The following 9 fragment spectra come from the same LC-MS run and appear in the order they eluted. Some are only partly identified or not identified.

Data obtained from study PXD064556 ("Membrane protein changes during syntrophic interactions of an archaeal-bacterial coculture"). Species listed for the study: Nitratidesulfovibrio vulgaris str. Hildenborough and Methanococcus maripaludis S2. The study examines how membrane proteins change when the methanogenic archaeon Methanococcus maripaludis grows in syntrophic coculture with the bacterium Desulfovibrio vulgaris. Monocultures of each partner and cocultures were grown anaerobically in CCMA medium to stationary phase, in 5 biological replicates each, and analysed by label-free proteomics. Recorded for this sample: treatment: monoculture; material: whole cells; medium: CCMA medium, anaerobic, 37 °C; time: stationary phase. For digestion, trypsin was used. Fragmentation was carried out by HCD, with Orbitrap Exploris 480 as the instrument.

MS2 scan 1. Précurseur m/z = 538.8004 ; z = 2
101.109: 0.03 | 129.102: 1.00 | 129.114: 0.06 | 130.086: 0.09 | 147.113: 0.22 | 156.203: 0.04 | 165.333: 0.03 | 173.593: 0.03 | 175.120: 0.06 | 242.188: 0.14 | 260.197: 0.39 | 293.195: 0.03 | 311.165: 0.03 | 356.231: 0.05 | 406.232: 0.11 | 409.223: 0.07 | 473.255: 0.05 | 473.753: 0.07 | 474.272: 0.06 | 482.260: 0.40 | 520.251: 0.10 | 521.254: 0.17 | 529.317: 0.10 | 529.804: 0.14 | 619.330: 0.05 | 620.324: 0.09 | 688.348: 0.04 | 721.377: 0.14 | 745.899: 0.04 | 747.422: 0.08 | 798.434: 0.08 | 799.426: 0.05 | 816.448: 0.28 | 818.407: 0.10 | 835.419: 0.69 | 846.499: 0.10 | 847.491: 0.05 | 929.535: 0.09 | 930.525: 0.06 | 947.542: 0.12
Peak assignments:
| m/z | ion |
|---|---|
| 101.109 | imm K |
| 129.102 | y1-H2O |
| 130.086 | y1-NH3 |
| 147.113 | y1 |
| 242.188 | b2 |
| 356.231 | b3 |
| 406.232 | y4 |
| 473.255 | y9-H2O++ |
| 473.753 | y9-NH3++ |
| 482.260 | y9++ |
| 521.254 | y5 |
| 529.804 | p-H2O++ |
| 620.324 | y6 |
| 721.377 | y7 |
| 835.419 | y8 |
Candidate sequences: {"IKNTVDATSK": "very high"}
PTMs: none
Monoisotopic mass: 1075.5873 Da
Precursor mass error: -1.0 ppm
Cleavages seen: 7 of 9

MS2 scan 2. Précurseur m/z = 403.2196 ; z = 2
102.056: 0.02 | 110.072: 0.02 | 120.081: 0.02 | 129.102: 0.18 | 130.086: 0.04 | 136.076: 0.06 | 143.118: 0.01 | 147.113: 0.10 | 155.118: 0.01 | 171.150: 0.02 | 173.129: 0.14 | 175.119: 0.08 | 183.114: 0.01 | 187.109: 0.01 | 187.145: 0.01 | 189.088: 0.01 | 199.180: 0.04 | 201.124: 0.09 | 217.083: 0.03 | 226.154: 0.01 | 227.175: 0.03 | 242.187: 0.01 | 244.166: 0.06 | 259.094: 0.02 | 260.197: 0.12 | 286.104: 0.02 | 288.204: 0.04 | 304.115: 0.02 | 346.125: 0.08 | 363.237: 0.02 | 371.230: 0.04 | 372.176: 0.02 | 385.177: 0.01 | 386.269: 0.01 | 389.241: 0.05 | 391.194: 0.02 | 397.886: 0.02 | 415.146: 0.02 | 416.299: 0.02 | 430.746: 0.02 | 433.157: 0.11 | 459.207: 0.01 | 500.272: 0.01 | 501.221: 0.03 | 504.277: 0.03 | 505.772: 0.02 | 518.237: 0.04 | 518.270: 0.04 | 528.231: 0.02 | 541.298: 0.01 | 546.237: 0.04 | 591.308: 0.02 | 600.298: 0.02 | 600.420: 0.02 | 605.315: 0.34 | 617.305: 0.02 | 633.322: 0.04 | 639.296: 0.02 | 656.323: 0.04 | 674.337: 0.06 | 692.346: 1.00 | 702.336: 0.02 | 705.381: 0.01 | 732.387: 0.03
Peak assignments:
| m/z | ion |
|---|---|
| 102.056 | imm E |
| 129.102 | y1-H2O |
| 130.086 | y1-NH3 |
| 147.113 | y1 |
| 173.129 | a2 |
| 183.114 | b2-H2O |
| 189.088 | int(SE-CO) |
| 201.124 | b2 |
| 217.083 | int(SE) |
| 242.187 | y2-H2O |
| 259.094 | int(EE) |
| 260.197 | y2 |
| 286.104 | int(SSE-H2O) |
| 304.115 | int(SSE) |
| 346.125 | int(SEE) |
| 371.230 | y3-H2O |
| 372.176 | int(EEL) |
| 389.241 | y3 |
| 433.157 | int(SSEE) |
| 459.207 | int(SEEL) |
| 500.272 | y4-H2O |
| 528.231 | b5-H2O |
| 546.237 | b5 |
| 605.315 | y5 |
| 674.337 | y6-H2O |
| 692.346 | y6 |
Candidate sequences: {"ISSEELK": "high"}
PTMs: none
Monoisotopic mass: 804.4229 Da
Precursor mass error: +2.2 ppm
Cleavages seen: 5 of 6

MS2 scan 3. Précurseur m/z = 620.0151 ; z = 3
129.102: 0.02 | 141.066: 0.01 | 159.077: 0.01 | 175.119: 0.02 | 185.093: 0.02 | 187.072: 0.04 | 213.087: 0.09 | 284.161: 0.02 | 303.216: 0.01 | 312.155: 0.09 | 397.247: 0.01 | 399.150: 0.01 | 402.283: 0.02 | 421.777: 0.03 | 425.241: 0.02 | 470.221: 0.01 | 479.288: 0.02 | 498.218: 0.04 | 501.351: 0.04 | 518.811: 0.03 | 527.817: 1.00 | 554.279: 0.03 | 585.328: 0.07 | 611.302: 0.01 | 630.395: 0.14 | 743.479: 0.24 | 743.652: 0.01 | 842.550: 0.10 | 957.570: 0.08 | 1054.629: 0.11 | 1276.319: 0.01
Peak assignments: no ion series assigned
Candidate sequences: none found
Part of the spectrum fits: ADPDVIEVVKR, 2+, precursor 620.85. Ions: y1 175.119, b2 187.072, y2 303.216, b4 399.150, y3 402.283, b5 498.218, y4 501.351, b6 611.302, y5 630.395, y6 743.479, y7 842.550, y8 957.570, y9 1054.629

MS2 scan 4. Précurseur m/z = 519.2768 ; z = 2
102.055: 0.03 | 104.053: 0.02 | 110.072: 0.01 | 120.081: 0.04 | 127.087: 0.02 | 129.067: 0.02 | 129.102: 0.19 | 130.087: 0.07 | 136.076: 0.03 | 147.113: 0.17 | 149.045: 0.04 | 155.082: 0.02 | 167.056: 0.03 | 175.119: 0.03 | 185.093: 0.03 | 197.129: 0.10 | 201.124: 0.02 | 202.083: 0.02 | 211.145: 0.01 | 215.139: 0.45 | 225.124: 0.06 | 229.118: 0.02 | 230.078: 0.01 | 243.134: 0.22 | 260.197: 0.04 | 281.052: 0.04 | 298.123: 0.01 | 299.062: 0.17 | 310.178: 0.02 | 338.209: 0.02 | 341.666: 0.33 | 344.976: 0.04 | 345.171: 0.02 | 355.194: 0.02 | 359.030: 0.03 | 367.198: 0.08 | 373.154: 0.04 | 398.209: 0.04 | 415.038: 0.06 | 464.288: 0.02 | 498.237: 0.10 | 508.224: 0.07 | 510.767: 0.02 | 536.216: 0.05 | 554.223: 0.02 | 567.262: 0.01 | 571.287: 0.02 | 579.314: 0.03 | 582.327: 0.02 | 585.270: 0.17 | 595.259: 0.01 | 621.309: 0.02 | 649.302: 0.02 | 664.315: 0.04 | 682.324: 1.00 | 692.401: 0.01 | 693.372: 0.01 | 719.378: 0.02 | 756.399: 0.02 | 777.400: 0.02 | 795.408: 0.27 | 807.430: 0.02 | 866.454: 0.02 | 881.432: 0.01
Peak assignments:
| m/z | ion |
|---|---|
| 102.055 | a1 |
| 104.053 | imm M |
| 129.102 | y1-H2O |
| 130.087 | y1-NH3 |
| 136.076 | imm Y |
| 147.113 | y1 |
| 185.093 | int(PS) |
| 211.145 | int(LP) |
| 215.139 | a2 |
| 225.124 | b2-H2O |
| 243.134 | b2 |
| 310.178 | y2 |
| 338.209 | b3-H2O |
| 341.666 | y6++ |
| 367.198 | y3 |
| 373.154 | int(PSMG) |
| 398.209 | y7++ |
| 498.237 | y4 |
| 536.216 | int(PSMGY) |
| 567.262 | y5-H2O |
| 585.270 | y5 |
| 664.315 | y6-H2O |
| 682.324 | y6 |
| 777.400 | y7-H2O |
| 795.408 | y7 |
Candidate sequences: {"EILPSMGYK": "high"}
PTMs: none
Monoisotopic mass: 1036.5263 Da
Precursor mass error: +12.3 ppm
Cleavages seen: 7 of 8
Probably mixed in: NDDLDFAVK, 2+, precursor 518.75. Ions: b2 230.078, y4 464.288, y5 579.314, y6 692.401, y7 807.430

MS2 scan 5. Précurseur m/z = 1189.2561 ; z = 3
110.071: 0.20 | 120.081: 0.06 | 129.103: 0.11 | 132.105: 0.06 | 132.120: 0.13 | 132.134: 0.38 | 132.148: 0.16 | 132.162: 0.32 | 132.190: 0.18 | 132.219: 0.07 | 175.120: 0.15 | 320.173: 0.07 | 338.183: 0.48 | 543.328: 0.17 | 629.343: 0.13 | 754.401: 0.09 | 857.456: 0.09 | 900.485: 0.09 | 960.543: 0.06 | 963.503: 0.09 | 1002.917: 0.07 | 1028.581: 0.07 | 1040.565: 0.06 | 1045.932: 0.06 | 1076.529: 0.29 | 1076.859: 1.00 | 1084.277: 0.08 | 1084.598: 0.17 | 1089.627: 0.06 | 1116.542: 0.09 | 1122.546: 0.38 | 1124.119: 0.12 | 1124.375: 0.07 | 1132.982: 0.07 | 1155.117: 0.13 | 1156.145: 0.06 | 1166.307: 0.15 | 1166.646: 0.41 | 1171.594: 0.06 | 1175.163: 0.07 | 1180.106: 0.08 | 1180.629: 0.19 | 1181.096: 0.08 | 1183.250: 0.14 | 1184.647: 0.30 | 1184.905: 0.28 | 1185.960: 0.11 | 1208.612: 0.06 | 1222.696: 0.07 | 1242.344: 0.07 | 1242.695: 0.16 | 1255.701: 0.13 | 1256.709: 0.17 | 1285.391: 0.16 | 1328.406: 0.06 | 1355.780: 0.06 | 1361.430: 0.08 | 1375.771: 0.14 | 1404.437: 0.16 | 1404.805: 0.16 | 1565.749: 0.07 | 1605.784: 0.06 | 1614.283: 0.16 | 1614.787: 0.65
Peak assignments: no ion series assigned
Candidate sequences: unknown

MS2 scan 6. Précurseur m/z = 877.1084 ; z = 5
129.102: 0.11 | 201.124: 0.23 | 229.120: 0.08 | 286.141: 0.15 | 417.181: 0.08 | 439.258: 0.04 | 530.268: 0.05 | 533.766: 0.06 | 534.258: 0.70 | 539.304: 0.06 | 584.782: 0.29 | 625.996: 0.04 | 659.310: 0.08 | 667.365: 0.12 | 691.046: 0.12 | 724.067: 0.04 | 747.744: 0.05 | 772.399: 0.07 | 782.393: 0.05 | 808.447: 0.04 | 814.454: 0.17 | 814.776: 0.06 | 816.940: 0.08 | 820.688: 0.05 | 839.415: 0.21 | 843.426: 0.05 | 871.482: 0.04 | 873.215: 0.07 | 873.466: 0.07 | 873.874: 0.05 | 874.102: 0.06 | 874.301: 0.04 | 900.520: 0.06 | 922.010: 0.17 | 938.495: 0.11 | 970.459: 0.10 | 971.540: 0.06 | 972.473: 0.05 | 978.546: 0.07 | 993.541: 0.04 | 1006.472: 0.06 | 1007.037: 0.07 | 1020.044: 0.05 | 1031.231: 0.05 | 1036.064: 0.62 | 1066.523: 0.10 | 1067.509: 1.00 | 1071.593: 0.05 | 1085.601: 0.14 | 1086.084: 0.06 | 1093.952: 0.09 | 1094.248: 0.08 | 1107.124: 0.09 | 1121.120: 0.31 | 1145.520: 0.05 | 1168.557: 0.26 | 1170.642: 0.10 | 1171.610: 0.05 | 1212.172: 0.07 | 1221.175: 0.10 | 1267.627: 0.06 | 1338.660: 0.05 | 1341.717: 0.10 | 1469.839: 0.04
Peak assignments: no ion series assigned
Candidate sequences: no reliable match
Part of the spectrum fits: DIGMLELAEKAGIKYPLIDVAVTPMGNGAGHAVR, 4+, precursor 877.47. Ions: b2 229.120, b3 286.141, b4 417.181, b5 530.268, y5 539.304, b6 659.310, y7 667.365, b8 843.426, b9 972.473, y11 1066.523, b11 1171.610

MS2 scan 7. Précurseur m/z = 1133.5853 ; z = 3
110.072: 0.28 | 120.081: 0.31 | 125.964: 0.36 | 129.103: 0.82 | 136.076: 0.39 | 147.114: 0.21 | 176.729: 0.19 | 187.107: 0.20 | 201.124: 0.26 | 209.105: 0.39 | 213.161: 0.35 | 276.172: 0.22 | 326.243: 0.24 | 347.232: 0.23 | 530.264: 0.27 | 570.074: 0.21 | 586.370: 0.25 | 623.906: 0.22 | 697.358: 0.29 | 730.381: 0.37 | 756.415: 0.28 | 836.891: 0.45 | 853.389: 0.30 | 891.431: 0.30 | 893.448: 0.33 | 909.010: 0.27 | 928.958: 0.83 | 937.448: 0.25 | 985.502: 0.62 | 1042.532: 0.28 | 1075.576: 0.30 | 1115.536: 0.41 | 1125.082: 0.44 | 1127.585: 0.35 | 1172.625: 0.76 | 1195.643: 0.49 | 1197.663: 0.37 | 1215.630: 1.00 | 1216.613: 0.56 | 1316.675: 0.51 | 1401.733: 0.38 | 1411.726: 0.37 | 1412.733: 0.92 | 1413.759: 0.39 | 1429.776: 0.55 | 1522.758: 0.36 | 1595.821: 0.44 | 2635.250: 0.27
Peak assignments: no ion series assigned
Candidate sequences: no reliable match

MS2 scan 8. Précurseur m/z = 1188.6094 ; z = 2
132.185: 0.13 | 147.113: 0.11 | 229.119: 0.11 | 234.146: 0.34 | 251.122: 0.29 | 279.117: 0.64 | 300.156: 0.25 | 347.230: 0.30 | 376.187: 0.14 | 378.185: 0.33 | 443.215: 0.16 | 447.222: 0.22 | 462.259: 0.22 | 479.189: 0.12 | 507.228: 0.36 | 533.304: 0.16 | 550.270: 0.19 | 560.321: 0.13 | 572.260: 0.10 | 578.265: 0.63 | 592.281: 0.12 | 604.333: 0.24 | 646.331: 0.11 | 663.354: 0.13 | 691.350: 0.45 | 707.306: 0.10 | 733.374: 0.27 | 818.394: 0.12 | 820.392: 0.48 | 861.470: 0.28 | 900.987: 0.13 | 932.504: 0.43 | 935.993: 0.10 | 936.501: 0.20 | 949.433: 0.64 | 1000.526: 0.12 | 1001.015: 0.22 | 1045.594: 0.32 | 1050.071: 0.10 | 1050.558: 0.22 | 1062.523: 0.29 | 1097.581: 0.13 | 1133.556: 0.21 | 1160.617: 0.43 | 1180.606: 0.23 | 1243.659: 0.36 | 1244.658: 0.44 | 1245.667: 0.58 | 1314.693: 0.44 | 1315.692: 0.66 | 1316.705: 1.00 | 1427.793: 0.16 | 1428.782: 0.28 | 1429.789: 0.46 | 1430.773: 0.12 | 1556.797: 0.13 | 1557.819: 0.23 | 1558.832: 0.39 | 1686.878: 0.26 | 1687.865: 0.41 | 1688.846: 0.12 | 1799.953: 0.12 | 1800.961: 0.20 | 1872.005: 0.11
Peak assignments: no ion series assigned
Candidate sequences: none found

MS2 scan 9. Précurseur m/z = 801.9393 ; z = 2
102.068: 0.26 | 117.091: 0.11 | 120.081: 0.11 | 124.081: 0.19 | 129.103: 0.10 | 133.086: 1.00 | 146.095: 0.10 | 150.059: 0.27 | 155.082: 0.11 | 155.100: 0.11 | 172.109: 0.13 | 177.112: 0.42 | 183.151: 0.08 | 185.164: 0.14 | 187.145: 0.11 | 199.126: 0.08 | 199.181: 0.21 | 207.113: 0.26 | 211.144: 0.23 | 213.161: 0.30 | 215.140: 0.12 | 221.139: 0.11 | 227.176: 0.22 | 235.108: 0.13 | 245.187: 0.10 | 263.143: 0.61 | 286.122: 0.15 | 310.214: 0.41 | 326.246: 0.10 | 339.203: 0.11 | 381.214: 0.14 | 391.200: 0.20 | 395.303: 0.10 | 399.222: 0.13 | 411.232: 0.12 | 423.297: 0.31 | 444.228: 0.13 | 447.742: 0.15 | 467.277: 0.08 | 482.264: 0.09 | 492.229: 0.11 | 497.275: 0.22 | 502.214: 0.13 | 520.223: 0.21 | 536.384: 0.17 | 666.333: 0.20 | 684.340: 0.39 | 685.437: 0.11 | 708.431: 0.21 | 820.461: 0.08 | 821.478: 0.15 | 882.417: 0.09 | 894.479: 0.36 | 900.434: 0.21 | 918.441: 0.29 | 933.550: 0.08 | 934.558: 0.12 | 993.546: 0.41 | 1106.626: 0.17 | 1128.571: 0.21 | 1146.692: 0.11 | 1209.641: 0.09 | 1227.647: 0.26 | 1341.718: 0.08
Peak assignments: no ion series assigned
Candidate sequences: unassigned